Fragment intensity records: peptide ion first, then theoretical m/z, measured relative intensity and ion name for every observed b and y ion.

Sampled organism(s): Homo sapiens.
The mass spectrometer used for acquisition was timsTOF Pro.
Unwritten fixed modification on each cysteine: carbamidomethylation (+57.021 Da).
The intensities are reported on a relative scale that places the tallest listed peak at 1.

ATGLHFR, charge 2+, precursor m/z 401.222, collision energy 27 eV
322.187,0.395 = y2
343.198,0.178 = b4
459.246,0.946 = y3
572.330,0.597 = y4
627.325,0.120 = b6
629.352,1.000 = y5
730.399,0.337 = y6

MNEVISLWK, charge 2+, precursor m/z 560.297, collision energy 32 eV
333.192,0.464 = y2
375.133,0.487 = b3
446.276,0.286 = y3
474.202,0.166 = b4
533.308,0.747 = y4
646.392,0.649 = y5
745.461,0.484 = y6
874.503,1.000 = y7
973.481,0.201 = b8
988.546,0.318 = y8

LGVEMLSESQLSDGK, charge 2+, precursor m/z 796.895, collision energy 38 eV
399.224,0.619 = b4
406.193,0.397 = y4
519.277,0.770 = y5
530.264,0.690 = b5
734.368,0.698 = y7
863.411,0.492 = y8
946.455,0.492 = b9
950.443,1.000 = y9
1063.527,0.556 = y10
1074.514,0.548 = b10
1194.567,0.484 = y11

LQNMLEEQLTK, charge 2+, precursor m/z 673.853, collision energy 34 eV
248.160,0.615 = y2
356.193,1.000 = b3
487.233,0.423 = b4
489.303,0.492 = y4
618.346,0.569 = y5
747.388,0.700 = y6
858.403,0.454 = b7
860.472,0.792 = y7
986.461,0.500 = b8
991.513,0.577 = y8
1105.556,0.569 = y9

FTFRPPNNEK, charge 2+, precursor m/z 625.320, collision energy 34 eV
249.123,1.000 = b2
504.241,0.592 = y4
552.293,0.950 = b4
649.346,0.642 = b5
854.448,0.942 = y7
1001.516,0.800 = y8
1102.564,0.525 = y9

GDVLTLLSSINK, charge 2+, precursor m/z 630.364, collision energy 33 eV
272.124,0.340 = b3
486.256,0.518 = b5
548.304,1.000 = y5
661.388,0.695 = y6
774.472,0.830 = y7
875.520,0.532 = y8
988.604,0.780 = y9

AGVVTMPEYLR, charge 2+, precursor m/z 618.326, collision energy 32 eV
228.134,0.131 = b3
428.250,0.194 = b5
451.266,0.229 = y3
559.291,0.152 = b6
580.309,0.195 = y4
677.362,1.000 = y5
808.402,0.292 = y6
909.450,0.418 = y7
1008.518,0.221 = y8
1107.587,0.034 = y9

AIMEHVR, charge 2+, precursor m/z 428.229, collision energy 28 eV
411.246,0.379 = y3
540.289,1.000 = y4
671.329,0.426 = y5
681.339,0.292 = b6
784.413,0.578 = y6

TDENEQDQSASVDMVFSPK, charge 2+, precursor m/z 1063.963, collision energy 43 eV
577.334,0.605 = y5
589.210,0.824 = b5
717.269,0.756 = b6
832.296,0.462 = b7
960.354,1.000 = b8
1009.502,0.076 = y9
1047.386,0.571 = b9
1118.423,0.227 = b10
1167.571,0.244 = y11
1410.657,0.941 = y13

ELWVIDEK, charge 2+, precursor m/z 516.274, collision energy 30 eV
276.155,0.488 = y2
391.182,1.000 = y3
429.213,0.419 = b3
504.266,0.473 = y4
603.335,0.852 = y5
756.393,0.404 = b6
789.414,0.507 = y6
902.498,0.369 = y7

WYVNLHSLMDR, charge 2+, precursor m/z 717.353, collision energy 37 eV
350.150,0.452 = b2
421.186,0.578 = y3
449.218,0.553 = b3
534.270,0.387 = y4
563.261,0.276 = b4
621.302,0.472 = y5
676.345,0.296 = b5
758.361,1.000 = y6
871.445,0.412 = y7
985.488,0.477 = y8
1013.520,0.211 = b8
1084.557,0.488 = y9
1247.620,0.402 = y10